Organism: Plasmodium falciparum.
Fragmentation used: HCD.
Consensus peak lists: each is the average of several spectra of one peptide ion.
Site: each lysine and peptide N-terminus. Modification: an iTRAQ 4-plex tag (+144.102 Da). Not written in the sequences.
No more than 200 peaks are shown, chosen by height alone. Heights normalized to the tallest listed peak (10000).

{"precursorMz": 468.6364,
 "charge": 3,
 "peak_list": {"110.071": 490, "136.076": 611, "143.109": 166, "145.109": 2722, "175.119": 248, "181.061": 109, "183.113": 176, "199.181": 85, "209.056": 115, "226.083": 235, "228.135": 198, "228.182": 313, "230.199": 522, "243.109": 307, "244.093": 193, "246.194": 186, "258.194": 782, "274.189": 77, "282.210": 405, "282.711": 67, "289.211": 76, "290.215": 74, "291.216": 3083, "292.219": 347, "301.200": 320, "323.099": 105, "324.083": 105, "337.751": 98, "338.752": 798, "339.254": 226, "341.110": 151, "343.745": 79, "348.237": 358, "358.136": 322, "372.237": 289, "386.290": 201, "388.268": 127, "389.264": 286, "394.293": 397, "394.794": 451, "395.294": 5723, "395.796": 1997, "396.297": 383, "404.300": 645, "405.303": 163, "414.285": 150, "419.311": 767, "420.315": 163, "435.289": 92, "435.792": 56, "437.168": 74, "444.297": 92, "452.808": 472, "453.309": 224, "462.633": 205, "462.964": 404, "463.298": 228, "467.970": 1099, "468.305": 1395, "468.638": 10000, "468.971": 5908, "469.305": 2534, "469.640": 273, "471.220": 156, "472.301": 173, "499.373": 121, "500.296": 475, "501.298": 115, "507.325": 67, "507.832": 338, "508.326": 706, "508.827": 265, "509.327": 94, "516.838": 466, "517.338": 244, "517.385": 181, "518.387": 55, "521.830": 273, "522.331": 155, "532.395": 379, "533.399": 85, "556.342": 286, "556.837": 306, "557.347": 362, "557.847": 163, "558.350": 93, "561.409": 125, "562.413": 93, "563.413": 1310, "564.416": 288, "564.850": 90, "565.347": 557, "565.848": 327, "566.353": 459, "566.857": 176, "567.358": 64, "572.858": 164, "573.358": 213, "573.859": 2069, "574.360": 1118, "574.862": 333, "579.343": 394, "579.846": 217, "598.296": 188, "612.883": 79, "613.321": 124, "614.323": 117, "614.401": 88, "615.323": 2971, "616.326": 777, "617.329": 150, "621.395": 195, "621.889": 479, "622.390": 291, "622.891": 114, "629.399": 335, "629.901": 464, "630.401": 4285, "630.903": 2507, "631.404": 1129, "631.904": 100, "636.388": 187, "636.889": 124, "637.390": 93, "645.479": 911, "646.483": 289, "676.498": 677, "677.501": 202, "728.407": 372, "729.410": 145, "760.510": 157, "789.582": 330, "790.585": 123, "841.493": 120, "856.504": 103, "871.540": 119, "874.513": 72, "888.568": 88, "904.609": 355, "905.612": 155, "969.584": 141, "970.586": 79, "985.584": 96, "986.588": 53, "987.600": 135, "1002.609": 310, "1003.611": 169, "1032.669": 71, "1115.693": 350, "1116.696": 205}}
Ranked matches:
1. LNQDLLKK (99%)
Backbone bonds with an ion: 7 of 7
Peak labels:
291.22	y1+
563.41	y2+
282.21	y2++
676.50	y3+
338.75	y3++
789.58	y4+
395.29	y4++
904.61	y5+
452.81	y5++
1032.67	y6+
516.84	y6++
573.86	y7++
258.19	b1+
372.24	b2+
500.30	b3+
615.32	b4+
728.41	b5+
841.49	b6+
557.35	b7++
274.19	y1-NH3+
444.30	y5-NH3++
507.83	y6-H2O++
508.33	y6-NH3++
564.85	y7-H2O++
565.35	y7-NH3++
598.30	b4-NH3+
230.20	a1+
472.30	a3+
462.63	precursor-H2O+++
462.96	precursor-NH3+++
468.64	precursor+++
243.11	NQ internal
244.09	QD internal
358.14	NQD internal
386.29	LK internal
471.22	NQDL internal
499.37	LLK internal
614.40	DLLK internal
145.11	intact tag
282.71	y2++ iso1
292.22	y1+ iso1
339.25	y3++ iso1
395.80	y4++ iso1
396.30	y4++ iso2
453.31	y5++ iso1
463.30	precursor-NH3+++ iso1
468.97	precursor+++ iso1
469.31	precursor+++ iso2
469.64	precursor+++ iso3
501.30	b3+ iso1
508.83	y6-NH3++ iso1
509.33	y6-NH3++ iso2
517.34	y6++ iso1
557.85	b7++ iso1
558.35	b7++ iso2
564.42	y2+ iso1
565.85	y7-NH3++ iso1
566.35	y7-NH3++ iso2
566.86	y7-NH3++ iso3
574.36	y7++ iso1
574.86	y7++ iso2
616.33	b4+ iso1
617.33	b4+ iso2
677.50	y3+ iso1
729.41	b5+ iso1
790.59	y4+ iso1
905.61	y5+ iso1